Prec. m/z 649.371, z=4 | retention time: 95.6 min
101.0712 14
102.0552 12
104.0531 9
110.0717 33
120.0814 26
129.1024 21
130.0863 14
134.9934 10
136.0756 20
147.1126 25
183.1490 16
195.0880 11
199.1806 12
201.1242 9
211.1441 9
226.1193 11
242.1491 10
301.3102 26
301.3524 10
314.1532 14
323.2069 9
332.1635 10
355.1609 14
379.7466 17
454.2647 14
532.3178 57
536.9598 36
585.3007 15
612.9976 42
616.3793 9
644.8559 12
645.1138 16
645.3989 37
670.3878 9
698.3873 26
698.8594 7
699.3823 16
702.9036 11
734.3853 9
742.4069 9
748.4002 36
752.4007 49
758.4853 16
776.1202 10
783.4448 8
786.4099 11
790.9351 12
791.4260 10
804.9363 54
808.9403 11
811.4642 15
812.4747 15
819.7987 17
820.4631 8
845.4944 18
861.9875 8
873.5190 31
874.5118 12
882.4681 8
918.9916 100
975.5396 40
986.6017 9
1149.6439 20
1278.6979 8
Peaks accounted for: 101.07 = Imm-Q, 102.06 = Imm-E, 104.05 = Imm-M, 110.07 = Imm-H, 120.08 = Imm-F, 129.10 = y1-H2O, 130.09 = y1-NH3, 147.11 = y1, 201.12 = TV internal, 242.15 = IQ internal, 323.21 = y5++, 379.75 = y6++, 532.32 = y4, 536.96 = b13+++, 613.00 = b15+++, 644.86 = precursor-H2O++++, 645.11 = precursor-NH3++++, 645.40 = y5, 698.86 = b11++, 748.40 = b12++, 758.49 = y6, 776.12 = y19+++, 804.94 = b13++, 819.80 = y20+++, 873.52 = y7, 918.99 = b15++, 975.54 = b16++, 986.60 = y8
Leading candidate: HMFVLRERPETVLIDLIQRTK
How sure: 0.99
Not ruled out: none in contention
Molecular formula: C116H196N34O31S
Theoretical neutral mass: 2593.4526 Da
From protein: Serine/threonine-protein kinase TAO1 (Taok1, Q5F2E8)
Order not shown by the fragments: F3-T11, Q18-T20

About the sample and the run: The biological source of the sample is Mus musculus. Sample details: strain: C57BL/10J; extract: SDS lysate, MED FASP LysC and trypsin digest. Proteins were subjected to digestion with trypsin. Instrument: Q Exactive HF, HCD.